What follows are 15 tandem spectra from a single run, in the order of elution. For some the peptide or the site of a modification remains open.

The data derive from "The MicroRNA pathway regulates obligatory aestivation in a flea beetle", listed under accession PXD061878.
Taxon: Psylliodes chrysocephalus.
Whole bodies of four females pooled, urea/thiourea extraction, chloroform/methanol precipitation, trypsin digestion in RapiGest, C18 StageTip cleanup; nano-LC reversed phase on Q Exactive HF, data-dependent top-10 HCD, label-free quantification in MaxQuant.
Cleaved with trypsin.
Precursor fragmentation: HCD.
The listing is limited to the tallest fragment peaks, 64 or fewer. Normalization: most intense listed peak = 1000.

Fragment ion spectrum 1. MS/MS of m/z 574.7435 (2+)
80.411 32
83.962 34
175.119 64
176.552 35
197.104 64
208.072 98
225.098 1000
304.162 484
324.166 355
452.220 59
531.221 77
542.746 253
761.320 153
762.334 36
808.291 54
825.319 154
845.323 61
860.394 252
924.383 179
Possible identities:
* SHVQMM(+15.99)DER (confidence 0.55)
* SHVQM(+15.99)MDER (confidence 0.40)
Localization is not certain.
Peak annotations (best match):
175.119,y1
197.104,a2
225.098,b2
304.162,y2
324.166,b3
452.220,b4
531.221,y8(2+)
542.746,precursor-CH4SO(2+)
761.320,y6-CH4SO
808.291,y6-NH3
825.319,y6
845.323,b7
860.394,y7-CH4SO
924.383,y7

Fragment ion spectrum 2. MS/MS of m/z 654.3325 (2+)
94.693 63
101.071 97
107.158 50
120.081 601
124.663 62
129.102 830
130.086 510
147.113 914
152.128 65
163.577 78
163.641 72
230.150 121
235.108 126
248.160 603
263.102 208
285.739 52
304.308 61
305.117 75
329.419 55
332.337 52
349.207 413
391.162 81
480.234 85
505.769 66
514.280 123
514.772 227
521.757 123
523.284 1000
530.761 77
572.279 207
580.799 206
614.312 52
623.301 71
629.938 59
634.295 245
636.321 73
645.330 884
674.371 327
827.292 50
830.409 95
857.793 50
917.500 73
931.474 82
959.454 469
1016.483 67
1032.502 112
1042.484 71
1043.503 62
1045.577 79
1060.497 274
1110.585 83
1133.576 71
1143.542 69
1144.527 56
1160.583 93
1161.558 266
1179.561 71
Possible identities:
* FDQSRPVETTK (confidence 0.99)
Molecular formula: C56H90N16O20; Mass error: -1.0 ppm; Intensity explained: 85%; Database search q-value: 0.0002
Peak annotations:
101.071,Imm-Q
120.081,Imm-F
129.102,y1-H2O
130.086,y1-NH3
147.113,y1
230.150,y2-H2O
235.108,a2
248.160,y2
263.102,b2
349.207,y3
391.162,b3
480.234,b8(2+)
514.280,y9-H2O(2+)
514.772,y9-NH3(2+)
521.757,b9-H2O(2+)
523.284,y9(2+)
530.761,b9(2+)
572.279,b10-H2O(2+)
580.799,y10(2+)
634.295,b5
645.330,precursor-H2O(2+)
674.371,y6
830.409,b7
917.500,y8
959.454,b8
1042.484,b9-H2O
1045.577,y9
1060.497,b9
1143.542,b10-H2O
1144.527,b10-NH3
1160.583,y10
1161.558,b10

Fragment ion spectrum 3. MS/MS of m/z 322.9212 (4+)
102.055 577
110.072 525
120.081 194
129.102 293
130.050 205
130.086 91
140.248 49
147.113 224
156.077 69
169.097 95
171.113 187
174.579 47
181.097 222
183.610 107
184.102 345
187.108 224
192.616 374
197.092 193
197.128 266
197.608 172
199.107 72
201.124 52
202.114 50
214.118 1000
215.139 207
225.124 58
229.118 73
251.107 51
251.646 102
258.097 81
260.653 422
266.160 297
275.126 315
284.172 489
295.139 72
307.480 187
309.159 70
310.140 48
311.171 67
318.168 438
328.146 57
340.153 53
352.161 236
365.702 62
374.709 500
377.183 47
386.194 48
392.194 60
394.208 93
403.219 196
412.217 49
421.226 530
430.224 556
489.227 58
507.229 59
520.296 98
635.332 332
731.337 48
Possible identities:
* VNPTELDVHHK (confidence 0.99)
Molecular formula: C56H89N17O18; Mass error: -1.1 ppm; Intensity explained: 71%; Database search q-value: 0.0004
Peak annotations:
102.055,Imm-E
110.072,Imm-H
129.102,y1-H2O
130.086,y1-NH3
147.113,y1
171.113,internal PT-CO
181.097,internal PT-H2O
197.092,b2-NH3
199.107,internal PT
201.124,internal LD-CO
214.118,b2
229.118,internal LD
260.653,y4(2+)
266.160,y2-H2O
275.126,internal HH
284.172,y2
309.159,y5-H2O(2+)
311.171,b3
318.168,y5(2+)
352.161,internal DVH
365.702,y6-H2O(2+)
374.709,y6(2+)
394.208,b4-H2O
403.219,y3-H2O
412.217,b4
421.226,y3
430.224,y7-H2O(2+)
520.296,y4
635.332,y5

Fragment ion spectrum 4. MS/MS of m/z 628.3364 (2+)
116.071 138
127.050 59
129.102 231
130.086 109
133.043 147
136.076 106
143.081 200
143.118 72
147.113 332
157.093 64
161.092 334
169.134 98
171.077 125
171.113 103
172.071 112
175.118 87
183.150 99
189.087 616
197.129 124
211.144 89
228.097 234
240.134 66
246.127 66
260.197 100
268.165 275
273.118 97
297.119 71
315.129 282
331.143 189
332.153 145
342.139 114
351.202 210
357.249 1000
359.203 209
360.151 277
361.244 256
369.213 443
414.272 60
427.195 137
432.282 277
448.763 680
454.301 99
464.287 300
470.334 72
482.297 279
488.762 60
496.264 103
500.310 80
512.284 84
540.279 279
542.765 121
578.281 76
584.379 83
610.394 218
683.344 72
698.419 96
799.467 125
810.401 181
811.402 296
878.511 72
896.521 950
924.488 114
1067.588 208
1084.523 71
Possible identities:
* STGNPTNNIPIK (confidence 0.99)
Molecular formula: C53H90N16O19; Mass error: +1.1 ppm; Intensity explained: 53%; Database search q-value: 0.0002
Peak annotations:
129.102,y1-H2O
130.086,y1-NH3
147.113,y1
161.092,a2
171.077,b2-H2O
172.071,internal GN
183.150,internal IP-CO
189.087,b2
211.144,internal IP
228.097,b3-H2O
260.197,y2
273.118,internal TGN
342.139,b4-H2O
357.249,y3
360.151,b4
427.195,internal NPTN
448.763,y8(2+)
470.334,y4
540.279,internal PTNNI
584.379,y5
698.419,y6
799.467,y7
878.511,y8-H2O
896.521,y8
1067.588,y10
Likely also present: VAC(+57.02)IGAWHPSR [z=2] - b2 171.113, y1 175.118, b3 331.143, y3 359.203, y4 496.264, y7 810.401

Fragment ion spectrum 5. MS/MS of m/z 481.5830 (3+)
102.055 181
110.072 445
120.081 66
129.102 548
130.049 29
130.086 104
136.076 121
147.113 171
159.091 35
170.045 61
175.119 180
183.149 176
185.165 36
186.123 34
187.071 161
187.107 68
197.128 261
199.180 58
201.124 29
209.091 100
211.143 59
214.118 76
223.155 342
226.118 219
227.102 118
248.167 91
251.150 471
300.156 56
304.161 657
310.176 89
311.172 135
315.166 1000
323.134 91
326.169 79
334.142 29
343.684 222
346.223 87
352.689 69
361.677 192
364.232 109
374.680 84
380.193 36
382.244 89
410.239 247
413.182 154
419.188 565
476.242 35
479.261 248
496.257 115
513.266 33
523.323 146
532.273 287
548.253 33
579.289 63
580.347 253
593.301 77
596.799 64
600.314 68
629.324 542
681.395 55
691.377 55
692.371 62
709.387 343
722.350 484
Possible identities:
* HLIDNKPEWYK (confidence 0.90)
Molecular formula: C68H99N17O18; Mass error: -5.7 ppm; Intensity explained: 37%; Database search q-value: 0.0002
Peak annotations:
102.055,Imm-E
110.072,Imm-H
129.102,y1-H2O
130.086,y1-NH3
136.076,Imm-Y
147.113,y1
159.091,Imm-W
223.155,a2
251.150,b2
310.176,y2
346.223,b3-H2O
352.689,b6-NH3(2+)
361.677,y5(2+)
364.232,b3
413.182,internal PEW
479.261,b4
496.257,y3
593.301,b5
596.799,y9(2+)
722.350,y5

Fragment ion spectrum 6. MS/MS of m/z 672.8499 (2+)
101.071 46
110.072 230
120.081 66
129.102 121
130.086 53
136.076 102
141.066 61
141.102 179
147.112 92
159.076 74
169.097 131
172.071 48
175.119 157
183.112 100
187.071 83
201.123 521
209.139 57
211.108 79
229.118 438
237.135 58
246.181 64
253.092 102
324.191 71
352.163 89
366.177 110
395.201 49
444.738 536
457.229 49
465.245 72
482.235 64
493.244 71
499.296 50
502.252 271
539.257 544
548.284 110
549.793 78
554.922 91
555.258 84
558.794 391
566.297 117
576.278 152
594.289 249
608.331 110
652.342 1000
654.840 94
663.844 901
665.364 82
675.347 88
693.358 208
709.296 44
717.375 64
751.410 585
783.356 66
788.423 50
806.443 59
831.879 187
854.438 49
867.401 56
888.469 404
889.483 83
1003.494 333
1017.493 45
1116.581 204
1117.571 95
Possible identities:
* EVLDHVLGSGYR (confidence 0.99)
Molecular formula: C59H93N17O19; Mass error: +1.4 ppm; Intensity explained: 80%; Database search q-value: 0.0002
Peak annotations:
110.072,Imm-H
136.076,Imm-Y
175.119,y1
201.123,a2
209.139,internal HV-CO
211.108,b2-H2O
229.118,b2
237.135,internal HV
253.092,internal DH
324.191,b3-H2O
352.163,internal DHV
366.177,internal LDH
395.201,y3
444.738,y8(2+)
457.229,b4
465.245,internal VLDH
482.235,y4
493.244,y9-H2O(2+)
502.252,y9(2+)
539.257,y5
549.793,y10-H2O(2+)
558.794,y10(2+)
566.297,a5
576.278,b5-H2O
594.289,b5
608.331,y11(2+)
652.342,y6
663.844,precursor-H2O(2+)
665.364,a6
675.347,b6-H2O
693.358,b6
751.410,y7
788.423,b7-H2O
806.443,b7
888.469,y8
1003.494,y9
1116.581,y10

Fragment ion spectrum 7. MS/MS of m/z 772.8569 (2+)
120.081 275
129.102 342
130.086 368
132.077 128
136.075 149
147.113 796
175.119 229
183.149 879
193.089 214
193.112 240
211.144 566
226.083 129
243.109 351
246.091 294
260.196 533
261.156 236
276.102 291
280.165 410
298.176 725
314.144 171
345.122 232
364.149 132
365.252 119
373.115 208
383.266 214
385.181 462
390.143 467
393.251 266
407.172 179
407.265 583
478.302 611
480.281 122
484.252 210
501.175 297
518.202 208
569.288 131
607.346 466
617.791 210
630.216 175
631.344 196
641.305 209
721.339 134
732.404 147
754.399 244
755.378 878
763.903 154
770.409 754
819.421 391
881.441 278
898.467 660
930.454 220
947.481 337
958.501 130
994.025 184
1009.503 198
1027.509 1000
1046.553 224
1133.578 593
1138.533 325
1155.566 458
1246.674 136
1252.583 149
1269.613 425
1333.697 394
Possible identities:
* SGMNQEQYEAFIK (confidence 0.99)
Molecular formula: C67H101N17O23S; Mass error: +1.0 ppm; Intensity explained: 51%; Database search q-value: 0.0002
Peak annotations:
120.081,Imm-F
129.102,y1-H2O
130.086,y1-NH3
136.075,Imm-Y
147.113,y1
243.109,internal NQ
246.091,internal MN
260.196,y2
276.102,b3
364.149,internal YEA
373.115,b4-NH3
390.143,b4
407.265,y3
478.302,y4
501.175,b5-NH3
518.202,b5
569.288,y9-H2O(2+)
607.346,y5
630.216,b6-NH3
770.409,y6
881.441,y7-NH3
898.467,y7
1009.503,y8-H2O
1027.509,y8
1138.533,y9-NH3
1155.566,y9
1252.583,y10-NH3
1269.613,y10

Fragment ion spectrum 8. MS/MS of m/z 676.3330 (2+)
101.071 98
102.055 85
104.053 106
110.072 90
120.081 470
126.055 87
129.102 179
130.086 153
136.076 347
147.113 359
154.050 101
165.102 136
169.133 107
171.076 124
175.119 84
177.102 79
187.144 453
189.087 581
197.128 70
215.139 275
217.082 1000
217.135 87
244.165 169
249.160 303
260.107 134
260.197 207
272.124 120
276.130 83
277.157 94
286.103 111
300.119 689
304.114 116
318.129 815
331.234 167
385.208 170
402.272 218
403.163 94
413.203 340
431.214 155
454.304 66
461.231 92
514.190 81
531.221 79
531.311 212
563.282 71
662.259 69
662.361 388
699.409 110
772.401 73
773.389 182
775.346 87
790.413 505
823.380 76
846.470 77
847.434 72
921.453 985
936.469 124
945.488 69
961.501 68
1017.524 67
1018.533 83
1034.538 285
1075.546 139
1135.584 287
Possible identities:
* SETLMQMEAAIK (confidence 0.99)
Molecular formula: C56H98N14O20S2; Mass error: -0.6 ppm; Intensity explained: 68%; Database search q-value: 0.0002
Peak annotations:
101.071,Imm-Q
102.055,Imm-E
104.053,Imm-M
129.102,y1-H2O
130.086,y1-NH3
147.113,y1
187.144,internal TL-CO
189.087,a2
197.128,internal TL-H2O
215.139,internal TL
217.082,b2
260.107,internal MQ
260.197,y2
272.124,internal EAA
300.119,b3-H2O
318.129,b3
331.234,y3
385.208,internal EAAI
402.272,y4
403.163,internal MEAA
413.203,b4-H2O
431.214,b4
461.231,y8(2+)
531.311,y5
772.401,y7-H2O
773.389,y7-NH3
790.413,y7
921.453,y8
1034.538,y9
1135.584,y10
Likely also present: YLNDFSASPLPK [z=2] - y2 244.165, b2 277.157, y4 454.304, y7 699.409, y8 846.470, y9 961.501, y10 1075.546

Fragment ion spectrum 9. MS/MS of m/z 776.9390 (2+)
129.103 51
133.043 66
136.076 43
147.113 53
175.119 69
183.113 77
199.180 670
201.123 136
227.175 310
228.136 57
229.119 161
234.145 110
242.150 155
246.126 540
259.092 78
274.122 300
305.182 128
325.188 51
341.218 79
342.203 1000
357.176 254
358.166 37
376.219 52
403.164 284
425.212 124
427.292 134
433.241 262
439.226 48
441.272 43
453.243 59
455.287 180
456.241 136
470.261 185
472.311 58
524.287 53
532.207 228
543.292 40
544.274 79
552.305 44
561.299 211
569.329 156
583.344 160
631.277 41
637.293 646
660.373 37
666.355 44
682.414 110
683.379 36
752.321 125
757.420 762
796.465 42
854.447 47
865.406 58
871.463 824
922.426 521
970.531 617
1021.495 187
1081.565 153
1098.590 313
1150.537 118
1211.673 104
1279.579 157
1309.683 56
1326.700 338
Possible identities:
* IIDLQVNPVQGAASK (confidence 0.99)
Molecular formula: C68H117N19O22; Mass error: +0.9 ppm; Intensity explained: 64%; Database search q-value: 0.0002
Peak annotations:
129.103,y1-H2O
147.113,y1
199.180,a2
201.123,internal ID-CO
227.175,b2
228.136,internal QV
229.119,internal ID
234.145,y2
242.150,internal LQ
305.182,y3
325.188,internal PVQ
341.218,internal LQV
342.203,b3
357.176,internal DLQ
376.219,y4
427.292,a4
433.241,y5
453.243,internal PVQGA
455.287,b4
470.261,internal IDLQ
543.292,y6-H2O
544.274,y6-NH3
561.299,y6
583.344,b5
660.373,y7
682.414,b6
757.420,y8
871.463,y9
970.531,y10
1081.565,y11-NH3
1098.590,y11
1211.673,y12
1309.683,y13-NH3
1326.700,y13
Likely also present: C(+57.02)LEEVGLDPDSYR [z=2] - y1 175.119, b2 274.122, b3 403.164, y3 425.212, b4 532.207, b5 631.277, y5 637.293, y6 752.321, y7 865.406, y8 922.426, y9 1021.495, y10 1150.537, y11 1279.579

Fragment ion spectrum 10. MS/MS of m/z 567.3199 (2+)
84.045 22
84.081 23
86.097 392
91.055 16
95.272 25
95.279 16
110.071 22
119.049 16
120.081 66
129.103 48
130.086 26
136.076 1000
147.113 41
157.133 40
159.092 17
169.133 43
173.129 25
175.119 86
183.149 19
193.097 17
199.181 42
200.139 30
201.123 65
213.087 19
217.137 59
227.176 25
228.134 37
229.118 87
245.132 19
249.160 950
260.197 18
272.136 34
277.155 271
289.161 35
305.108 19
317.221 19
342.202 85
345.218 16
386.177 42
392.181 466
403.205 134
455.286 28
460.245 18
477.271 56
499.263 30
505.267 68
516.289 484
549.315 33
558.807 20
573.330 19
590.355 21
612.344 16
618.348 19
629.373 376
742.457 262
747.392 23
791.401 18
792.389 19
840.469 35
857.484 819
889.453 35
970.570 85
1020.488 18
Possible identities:
* YLDLILNNR (confidence 0.99)
Molecular formula: C51H84N14O15; Mass error: +1.0 ppm; Intensity explained: 87%; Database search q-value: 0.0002
Peak annotations:
86.097,Imm-L/I
136.076,Imm-Y
175.119,y1
199.181,internal LI-CO
200.139,internal LN-CO
201.123,internal LD-CO
227.176,internal LI
228.134,internal LN
229.118,internal LD
249.160,a2
272.136,y2-NH3
277.155,b2
289.161,y2
342.202,internal LDL
386.177,y3-NH3
392.181,b3
403.205,y3
455.286,internal LDLI
477.271,y8-NH3(2+)
499.263,y4-NH3
505.267,b4
516.289,y4
558.807,precursor-NH3(2+)
590.355,a5
612.344,y5-NH3
618.348,b5
629.373,y5
742.457,y6
857.484,y7
970.570,y8

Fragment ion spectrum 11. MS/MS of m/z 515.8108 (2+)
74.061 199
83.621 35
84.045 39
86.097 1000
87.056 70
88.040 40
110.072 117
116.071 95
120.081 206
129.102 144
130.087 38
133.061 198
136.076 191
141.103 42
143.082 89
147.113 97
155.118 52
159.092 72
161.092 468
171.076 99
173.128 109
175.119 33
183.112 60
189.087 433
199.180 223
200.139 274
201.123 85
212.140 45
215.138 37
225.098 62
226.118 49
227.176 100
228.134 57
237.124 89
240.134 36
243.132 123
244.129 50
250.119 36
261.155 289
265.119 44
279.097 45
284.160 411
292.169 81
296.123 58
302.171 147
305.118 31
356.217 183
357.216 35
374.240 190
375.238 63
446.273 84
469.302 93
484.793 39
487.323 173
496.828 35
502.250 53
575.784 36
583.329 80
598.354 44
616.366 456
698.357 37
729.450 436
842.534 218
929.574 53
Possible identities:
* TSLIELLNK (confidence 0.99)
Molecular formula: C46H83N11O15; Mass error: +0.0 ppm; Intensity explained: 75%; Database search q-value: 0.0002
Peak annotations:
74.061,a1
84.045,Imm-E-H2O
86.097,Imm-L/I
87.056,Imm-N
129.102,y1-H2O
130.087,y1-NH3
147.113,y1
161.092,a2
171.076,b2-H2O
173.128,internal SL-CO
183.112,internal SL-H2O
189.087,b2
199.180,internal LI-CO
200.139,internal LN-CO
201.123,internal SL
215.138,internal IE-CO
227.176,internal LI
228.134,internal LN
243.132,internal IE
244.129,y2-NH3
261.155,y2
284.160,b3-H2O
302.171,b3
356.217,internal LIE
357.216,y3-NH3
374.240,y3
469.302,internal LIEL
487.323,y4
598.354,y5-H2O
616.366,y5
729.450,y6
842.534,y7
929.574,y8

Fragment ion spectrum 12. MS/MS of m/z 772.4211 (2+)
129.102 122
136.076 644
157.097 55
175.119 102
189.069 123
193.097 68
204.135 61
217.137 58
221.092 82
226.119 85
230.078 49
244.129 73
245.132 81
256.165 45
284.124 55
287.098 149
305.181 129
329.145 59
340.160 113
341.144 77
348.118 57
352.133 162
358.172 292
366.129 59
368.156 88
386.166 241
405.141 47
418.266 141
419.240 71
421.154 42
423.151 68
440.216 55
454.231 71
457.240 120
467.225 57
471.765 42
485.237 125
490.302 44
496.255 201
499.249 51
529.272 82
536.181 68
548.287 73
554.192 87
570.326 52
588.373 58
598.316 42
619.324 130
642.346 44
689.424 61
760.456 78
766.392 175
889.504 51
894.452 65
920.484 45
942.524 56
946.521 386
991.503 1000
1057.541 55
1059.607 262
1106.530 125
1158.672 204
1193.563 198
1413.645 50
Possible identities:
* GGDGVVLGEATGIITGK (confidence 0.99)
Molecular formula: C66H114N18O24; Mass error: +1.5 ppm; Intensity explained: 37%; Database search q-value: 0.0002
Peak annotations:
129.102,y1-H2O
204.135,y2
230.078,b3
256.165,internal GVV
287.098,b4
305.181,y3
329.145,internal GDGV
358.172,a5
368.156,b5-H2O
386.166,b5
418.266,y4
457.240,a6
467.225,b6-H2O
485.237,b6
570.326,a7
588.373,y6
598.316,b7
689.424,y7
760.456,y8
889.504,y9
946.521,y10
1059.607,y11
1158.672,y12

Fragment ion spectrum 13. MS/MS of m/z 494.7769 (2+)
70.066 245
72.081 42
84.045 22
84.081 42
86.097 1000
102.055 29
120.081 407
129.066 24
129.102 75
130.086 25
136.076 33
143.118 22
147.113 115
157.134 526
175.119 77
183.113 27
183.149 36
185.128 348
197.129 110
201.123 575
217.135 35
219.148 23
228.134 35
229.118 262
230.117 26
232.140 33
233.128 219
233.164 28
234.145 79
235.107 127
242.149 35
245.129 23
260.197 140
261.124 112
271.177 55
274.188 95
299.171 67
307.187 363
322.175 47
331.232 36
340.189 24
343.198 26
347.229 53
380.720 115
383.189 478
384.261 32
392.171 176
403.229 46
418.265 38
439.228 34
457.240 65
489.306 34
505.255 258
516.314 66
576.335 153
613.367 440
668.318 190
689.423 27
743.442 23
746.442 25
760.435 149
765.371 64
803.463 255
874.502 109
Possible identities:
* DIFPIEVR (confidence 0.99)
Molecular formula: C46H73N11O13; Mass error: +0.3 ppm; Intensity explained: 48%; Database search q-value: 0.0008
Peak annotations:
70.066,Imm-P
72.081,Imm-V
84.045,Imm-E-H2O
86.097,Imm-L/I
102.055,Imm-E
120.081,Imm-F
175.119,y1
201.123,a2
217.135,internal FP-CO
229.118,b2
245.129,internal FP
274.188,y2
307.187,y5(2+)
322.175,internal PIE-H2O
340.189,internal PIE
380.720,y6(2+)
403.229,y3
516.314,y4
613.367,y5
760.435,y6

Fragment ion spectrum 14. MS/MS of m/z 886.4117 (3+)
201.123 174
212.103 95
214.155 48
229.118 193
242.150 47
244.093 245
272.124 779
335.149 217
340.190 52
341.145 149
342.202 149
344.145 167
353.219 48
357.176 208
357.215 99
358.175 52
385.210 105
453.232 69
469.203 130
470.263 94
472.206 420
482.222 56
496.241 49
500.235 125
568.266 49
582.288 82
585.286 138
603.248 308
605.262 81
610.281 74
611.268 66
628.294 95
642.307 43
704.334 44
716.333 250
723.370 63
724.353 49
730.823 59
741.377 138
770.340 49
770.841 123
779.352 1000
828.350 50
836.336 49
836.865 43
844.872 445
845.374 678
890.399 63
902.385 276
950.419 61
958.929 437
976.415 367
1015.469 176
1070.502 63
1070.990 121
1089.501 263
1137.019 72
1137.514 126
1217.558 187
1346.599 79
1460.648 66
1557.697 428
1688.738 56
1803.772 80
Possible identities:
* GVDLDQLLDMPNEQLMELMHC(+57.02)R (confidence 0.99)
Molecular formula: C110H181N31O37S4; Mass error: +0.6 ppm; Intensity explained: 93%; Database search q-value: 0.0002
Peak annotations:
201.123,internal DL-CO
212.103,internal PN
214.155,internal QL-CO
229.118,internal DL
242.150,internal QL
244.093,internal DQ
272.124,b3
335.149,y2
341.145,internal PNE
342.202,internal LLD
344.145,internal DLD
357.176,internal LDQ
357.215,a4
385.210,b4
469.203,internal PNEQ
470.263,internal LDQL
472.206,y3
482.222,b5-H2O
500.235,b5
582.288,internal PNEQL
603.248,y4
610.281,b6-H2O
611.268,b6-NH3
628.294,b6
716.333,y5
723.370,b7-H2O
724.353,b7-NH3
730.823,y11(2+)
741.377,b7
770.340,y12-H2O(2+)
770.841,y12-NH3(2+)
779.352,y12(2+)
828.350,y6-NH3
844.872,y13(2+)
845.374,y6
902.385,y14(2+)
950.419,y15-NH3(2+)
958.929,y15(2+)
976.415,y7
1015.469,y16(2+)
1070.502,y17-H2O(2+)
1070.990,y17-NH3(2+)
1089.501,y8
1137.019,y18(2+)
1137.514,y18(2+) iso1
1217.558,y9
1346.599,y10
1460.648,y11
1557.697,y12
1688.738,y13
1803.772,y14

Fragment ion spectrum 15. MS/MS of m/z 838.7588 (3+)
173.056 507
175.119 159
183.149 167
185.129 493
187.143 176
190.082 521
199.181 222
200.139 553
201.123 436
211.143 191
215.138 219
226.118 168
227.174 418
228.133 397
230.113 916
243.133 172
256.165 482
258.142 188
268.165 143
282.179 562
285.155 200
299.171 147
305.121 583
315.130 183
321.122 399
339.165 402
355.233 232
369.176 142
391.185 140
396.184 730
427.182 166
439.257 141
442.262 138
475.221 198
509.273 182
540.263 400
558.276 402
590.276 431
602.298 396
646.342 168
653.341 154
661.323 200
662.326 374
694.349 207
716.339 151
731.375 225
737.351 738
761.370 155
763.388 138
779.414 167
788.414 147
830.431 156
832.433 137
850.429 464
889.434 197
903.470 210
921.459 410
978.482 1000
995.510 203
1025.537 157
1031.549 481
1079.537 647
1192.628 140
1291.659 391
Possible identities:
* ETVDLIGTSTSFALTGAIFAQDEK (confidence 0.90)
Molecular formula: C111H176N26O40; Mass error: +0.3 ppm; Intensity explained: 34%; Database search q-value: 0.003
Peak annotations:
230.113,internal TGA
258.142,y2-H2O
315.130,internal AQD
369.176,y6(2+)
391.185,y3
427.182,b4-H2O
540.263,y10(2+)
558.276,b5
590.276,y5
653.341,b6-H2O
737.351,y6
832.433,y7-H2O
850.429,y7
903.470,y8-H2O
921.459,y8
978.482,y9
1079.537,y10
1192.628,y11